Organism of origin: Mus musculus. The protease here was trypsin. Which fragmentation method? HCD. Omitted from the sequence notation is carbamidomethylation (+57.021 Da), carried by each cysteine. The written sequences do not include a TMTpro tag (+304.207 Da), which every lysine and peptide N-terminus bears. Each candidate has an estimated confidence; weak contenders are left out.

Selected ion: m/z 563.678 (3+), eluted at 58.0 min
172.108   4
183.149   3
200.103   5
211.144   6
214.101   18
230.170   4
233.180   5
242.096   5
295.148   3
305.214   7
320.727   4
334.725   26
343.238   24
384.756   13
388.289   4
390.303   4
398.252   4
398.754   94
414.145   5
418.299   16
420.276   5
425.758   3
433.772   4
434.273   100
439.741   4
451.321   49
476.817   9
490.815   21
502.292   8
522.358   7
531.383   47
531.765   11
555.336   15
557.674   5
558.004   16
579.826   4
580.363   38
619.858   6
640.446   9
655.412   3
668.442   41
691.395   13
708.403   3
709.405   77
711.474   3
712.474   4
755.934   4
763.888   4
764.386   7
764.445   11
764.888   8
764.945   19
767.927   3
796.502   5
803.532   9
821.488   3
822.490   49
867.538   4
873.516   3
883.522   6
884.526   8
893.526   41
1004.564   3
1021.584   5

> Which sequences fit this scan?
LLHQAIEEK (prob. 0.99)

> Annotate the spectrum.
434.273: b5 2+
398.754: b4 2+
709.405: y3
451.321: y1
822.490: y4
531.383: b2
668.442: b3
893.526: y5
580.363: y2
334.725: b3 2+
490.815: b6 2+
418.299: b1
558.004: p-NH3 3+
555.336: b7 2+
691.395: y3-H2O
640.446: a3
502.292: y6-H2O 2+
305.214: whole tag
619.858: b8 2+
557.674: p-H2O 3+
1021.584: y6
200.103: QA internal
796.502: b4
579.826: y7 2+
867.538: b5
172.108: QA-CO internal
390.303: a1
425.758: b5-NH3 2+
1004.564: y6-NH3

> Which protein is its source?
Mitogen-activated protein kinase kinase kinase 5 (Map3k5, O35099), residues 1276 to 1284.